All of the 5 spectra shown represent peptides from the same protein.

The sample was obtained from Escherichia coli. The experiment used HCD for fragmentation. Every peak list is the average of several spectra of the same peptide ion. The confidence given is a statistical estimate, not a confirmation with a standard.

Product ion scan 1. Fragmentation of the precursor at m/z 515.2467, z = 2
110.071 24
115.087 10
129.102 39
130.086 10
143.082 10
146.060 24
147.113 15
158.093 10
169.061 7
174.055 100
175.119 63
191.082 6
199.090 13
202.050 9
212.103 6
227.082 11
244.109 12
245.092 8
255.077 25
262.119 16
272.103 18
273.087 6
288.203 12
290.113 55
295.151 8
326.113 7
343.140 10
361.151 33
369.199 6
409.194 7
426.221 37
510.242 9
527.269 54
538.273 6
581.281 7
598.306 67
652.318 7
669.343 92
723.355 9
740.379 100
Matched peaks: imm. H at 110.07, internal-AA-CO at 115.09, internal-AA at 143.08, y1-NH3 at 158.09, y1 at 175.12, a2 at 262.12, b2-H2O at 272.10, b2 at 290.11, y2-NH3 at 295.15, b3-H2O at 343.14, b3 at 361.15, y3 at 369.20, y4-NH3 at 409.19, y4 at 426.22, y5-NH3 at 510.24, y5 at 527.27, y6-NH3 at 581.28, y6 at 598.31, y7-NH3 at 652.32, y7 at 669.34, y8-NH3 at 723.36, y8 at 740.38
Sequence: AW(diox)AAATGGHR
Confidence: 0.99

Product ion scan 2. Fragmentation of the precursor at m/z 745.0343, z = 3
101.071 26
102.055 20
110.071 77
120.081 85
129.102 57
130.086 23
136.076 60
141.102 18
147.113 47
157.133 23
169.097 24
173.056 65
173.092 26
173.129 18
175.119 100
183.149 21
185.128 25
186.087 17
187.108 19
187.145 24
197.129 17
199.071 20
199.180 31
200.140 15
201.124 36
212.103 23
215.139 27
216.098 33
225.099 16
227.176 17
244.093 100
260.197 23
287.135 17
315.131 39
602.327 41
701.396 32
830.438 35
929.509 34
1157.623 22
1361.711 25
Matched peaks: imm. Q at 101.07, imm. E at 102.06, imm. H at 110.07, imm. F at 120.08, imm. Y at 136.08, internal-AL-CO at 157.13, b2 at 173.06, y1 at 175.12, internal-AL at 185.13, a3 at 216.10, internal-SH at 225.10, b3 at 244.09, a4 at 287.14, b4 at 315.13, y5 at 602.33, y6 at 701.40, y7 at 830.44, y8 at 929.51, y10 at 1157.62, y12 at 1361.71
Sequence: DGAALGYSHGFN(deam)IVEVGEQIR
Confidence: 0.99

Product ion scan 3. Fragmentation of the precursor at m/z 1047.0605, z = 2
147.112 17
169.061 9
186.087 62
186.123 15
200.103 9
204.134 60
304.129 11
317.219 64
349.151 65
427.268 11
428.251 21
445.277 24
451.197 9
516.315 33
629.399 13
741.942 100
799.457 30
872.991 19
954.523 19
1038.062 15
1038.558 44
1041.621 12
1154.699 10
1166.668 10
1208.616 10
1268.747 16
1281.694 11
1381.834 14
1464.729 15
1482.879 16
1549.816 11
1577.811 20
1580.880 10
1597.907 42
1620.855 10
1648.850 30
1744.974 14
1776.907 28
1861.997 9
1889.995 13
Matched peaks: y1 at 147.11, b2-NH3 at 169.06, b2 at 186.09, y2-H2O at 186.12, internal-AQ at 200.10, y2 at 204.13, y3 at 317.22, b3 at 349.15, y4-H2O at 427.27, y4-NH3 at 428.25, y4 at 445.28, y5 at 516.32, y6 at 629.40, y13²⁺ at 741.94, y14²⁺ at 799.46, y15²⁺ at 872.99, y16²⁺ at 954.52, precursor-H2O²⁺ at 1038.06, precursor-NH3²⁺ at 1038.56, y9 at 1041.62, y10 at 1154.70, b10 at 1208.62, y11 at 1268.75, y12 at 1381.83, b12 at 1464.73, y13 at 1482.88, a13 at 1549.82, b13 at 1577.81, y14-NH3 at 1580.88, y14 at 1597.91, a14 at 1620.86, b14 at 1648.85, y15 at 1744.97, b15 at 1776.91, a16 at 1862.00, b16 at 1890.00
Sequence: ANYFN(deam)TLNLRQQLAQLGK
Confidence: 0.99

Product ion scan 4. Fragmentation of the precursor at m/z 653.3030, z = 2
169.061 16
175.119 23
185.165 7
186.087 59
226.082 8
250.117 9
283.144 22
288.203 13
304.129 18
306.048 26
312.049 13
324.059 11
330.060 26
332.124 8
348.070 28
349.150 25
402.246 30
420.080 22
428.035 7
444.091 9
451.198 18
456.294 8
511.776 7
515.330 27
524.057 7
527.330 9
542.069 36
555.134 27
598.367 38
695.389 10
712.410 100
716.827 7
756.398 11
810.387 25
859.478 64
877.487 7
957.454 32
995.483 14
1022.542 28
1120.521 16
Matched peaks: b2-NH3 at 169.06, y1 at 175.12, b2 at 186.09, y2 at 288.20, b3-NH3 at 332.12, b3 at 349.15, y3 at 402.25, y8-H3PO4²⁺ at 511.78, y4 at 515.33, y5-H3PO4 at 598.37, y6-H3PO4 at 712.41, y6 at 810.39, y7-H3PO4 at 859.48, y7 at 957.45, y8-H3PO4 at 1022.54, y8 at 1120.52
Sequence: ANYFNT(ph)LNLR
Confidence: 0.99

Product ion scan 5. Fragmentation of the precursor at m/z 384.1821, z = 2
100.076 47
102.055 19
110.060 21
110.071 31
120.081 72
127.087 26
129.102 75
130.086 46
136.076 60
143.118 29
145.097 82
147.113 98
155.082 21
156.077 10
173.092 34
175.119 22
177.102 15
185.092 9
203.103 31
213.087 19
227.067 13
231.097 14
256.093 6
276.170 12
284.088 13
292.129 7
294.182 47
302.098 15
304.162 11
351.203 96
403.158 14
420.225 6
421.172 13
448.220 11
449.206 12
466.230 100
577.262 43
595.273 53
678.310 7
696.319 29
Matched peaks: imm. E at 102.06, imm. F at 120.08, y1-H2O at 129.10, y1-NH3 at 130.09, a2 at 145.10, y1 at 147.11, b2-H2O at 155.08, b2 at 173.09, internal-TE-CO at 203.10, internal-TE-H2O at 213.09, internal-TE at 231.10, y2-H2O at 276.17, internal-EN(deam)G-H2O at 284.09, y2 at 294.18, internal-EN(deam)G at 302.10, y3 at 351.20, y4-H2O at 448.22, y4-NH3 at 449.21, y4 at 466.23, y5-H2O at 577.26, y5 at 595.27, y6-H2O at 678.31, y6 at 696.32
Sequence: ATEN(deam)GFK
Confidence: 0.99

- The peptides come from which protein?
  Ketol-acid reductoisomerase (NADP(+)) (ilvC, P05793).

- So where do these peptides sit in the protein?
  ANYFNTLNLR (2-11), ANYFNTLNLRQQLAQLGK (2-19), ATENGFK (82-88), DGAALGYSHGFNIVEVGEQIR (124-144), AWAAATGGHR (193-202).

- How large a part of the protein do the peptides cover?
  11% (56 of 491 residues).